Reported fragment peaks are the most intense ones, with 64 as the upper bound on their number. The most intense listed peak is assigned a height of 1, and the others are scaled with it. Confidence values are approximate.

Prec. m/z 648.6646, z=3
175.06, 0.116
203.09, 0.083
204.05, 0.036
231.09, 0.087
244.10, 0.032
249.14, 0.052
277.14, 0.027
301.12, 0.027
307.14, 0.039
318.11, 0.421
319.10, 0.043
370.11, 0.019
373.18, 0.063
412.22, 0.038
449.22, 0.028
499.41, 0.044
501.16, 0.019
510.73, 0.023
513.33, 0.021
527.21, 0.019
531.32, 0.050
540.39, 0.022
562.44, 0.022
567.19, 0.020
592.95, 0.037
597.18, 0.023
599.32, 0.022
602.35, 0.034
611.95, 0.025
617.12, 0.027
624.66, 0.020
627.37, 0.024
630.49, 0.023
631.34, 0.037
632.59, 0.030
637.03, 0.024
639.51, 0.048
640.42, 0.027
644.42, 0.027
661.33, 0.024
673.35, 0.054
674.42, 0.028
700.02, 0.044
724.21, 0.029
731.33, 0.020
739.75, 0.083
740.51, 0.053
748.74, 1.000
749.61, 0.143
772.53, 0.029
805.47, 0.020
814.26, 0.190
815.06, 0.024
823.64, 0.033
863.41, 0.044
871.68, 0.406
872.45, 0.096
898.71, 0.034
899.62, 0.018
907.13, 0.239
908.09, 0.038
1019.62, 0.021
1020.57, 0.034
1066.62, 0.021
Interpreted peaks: y5 = 531.32, y6 = 602.35, y7 = 673.35, y8 = 772.53, y12++ = 592.95, y14++ = 700.02, y15++ = 748.74, y17++ = 871.68, y18++ = 907.13, b2 = 203.09, b4 = 449.22, a2 = 175.06, b3 or y3 = 318.11, y15-H2O++ or y15-NH3++ = 739.75, y16++ or b16++ = 814.26, y7 13C = 674.42
Ranking:
1) MADMPTIRQGAVAANVNGK (confident, 99%)
PTMs: none | Molecular formula: C80H138N26O26S2 | Theoretical neutral mass: 1942.9717 Da | Error: +0.1 ppm | Bond coverage: 9 of 18 | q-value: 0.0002 | Protein match: Kelch repeat-containing protein (Ccel_1097, B8HZV6) | Protein's organism: Ruminiclostridium cellulolyticum | Precursor neutral mass: 1942.972 Da | Stretches of unproven order: D3-M4, T6-I7, R8-A11, N15-K19

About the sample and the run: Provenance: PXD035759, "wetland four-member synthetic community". The sample: organism: Ruminiclostridium cellulolyticum + Desulfovibrio vulgaris + Methanospirillum hungatei + Methanosaeta concilii; strain: H10 + Hildenborough + JF-1 + GP6; material: cells (quad-culture cell pellet); medium: modified VM medium with 10 g/L cellulose. Proteins were digested with trypsin. The instrument in this experiment was LTQ Orbitrap Elite; ions were fragmented by HCD. Fragment tolerance: 0.5 m/z.